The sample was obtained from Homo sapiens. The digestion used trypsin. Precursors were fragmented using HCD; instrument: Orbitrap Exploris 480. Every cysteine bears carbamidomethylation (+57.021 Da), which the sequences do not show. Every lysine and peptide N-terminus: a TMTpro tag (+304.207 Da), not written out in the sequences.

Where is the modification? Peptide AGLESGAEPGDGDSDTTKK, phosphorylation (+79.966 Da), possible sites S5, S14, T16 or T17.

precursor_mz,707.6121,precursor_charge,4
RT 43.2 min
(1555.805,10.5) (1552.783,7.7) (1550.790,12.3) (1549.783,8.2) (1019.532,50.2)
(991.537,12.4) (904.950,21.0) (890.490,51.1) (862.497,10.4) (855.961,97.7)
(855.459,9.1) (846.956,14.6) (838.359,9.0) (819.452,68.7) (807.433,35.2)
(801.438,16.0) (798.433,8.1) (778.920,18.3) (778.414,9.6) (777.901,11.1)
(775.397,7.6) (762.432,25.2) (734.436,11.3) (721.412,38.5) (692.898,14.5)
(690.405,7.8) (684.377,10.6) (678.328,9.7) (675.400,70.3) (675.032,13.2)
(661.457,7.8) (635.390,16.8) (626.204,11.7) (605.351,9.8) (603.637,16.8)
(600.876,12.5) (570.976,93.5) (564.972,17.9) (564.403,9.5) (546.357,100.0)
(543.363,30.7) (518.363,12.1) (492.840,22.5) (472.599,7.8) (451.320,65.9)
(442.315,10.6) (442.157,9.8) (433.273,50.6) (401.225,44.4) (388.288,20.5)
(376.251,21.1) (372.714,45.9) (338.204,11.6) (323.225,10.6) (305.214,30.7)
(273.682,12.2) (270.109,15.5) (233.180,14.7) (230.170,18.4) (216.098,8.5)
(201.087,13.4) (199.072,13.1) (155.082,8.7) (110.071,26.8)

AGLESGAEPGDGDS[+79.9663]DTTKK, modified at S14. y4²⁺ at 543.363 and y5²⁺ at 600.876: consistent with S14, not with T16. S14 accounts for y3²⁺ at 492.840, y4²⁺ at 543.363 and y5²⁺ at 600.876, which T17 cannot do. The ions b6 at 819.452, b7 at 890.490 and b8 at 1019.532 fit S14 and not S5.

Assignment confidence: very high, 99%
Assignments:
546.357  b3
855.961  y11-H3PO4²⁺
675.400  b4
819.452  b6
451.320  y1
890.490  b7
433.273  b2
1019.532  b8
721.412  y8-H3PO4²⁺
807.433  y10-H3PO4²⁺
305.214  cleaved tag
543.363  y4²⁺
762.432  b5
492.840  y3²⁺
376.251  b1
904.950  y11²⁺
778.920  y9-H3PO4²⁺
603.637  y11³⁺
635.390  y6-H3PO4²⁺
801.438  b6-H2O
270.109  internal PGD
692.898  y7-H3PO4²⁺
201.087  internal AE
600.876  y5²⁺
991.537  a8
518.363  a3
734.436  a5
684.377  y6²⁺
442.315  y2²⁺
862.497  a7
442.157  internal PGDGD
155.082  internal PG
216.098  internal SGA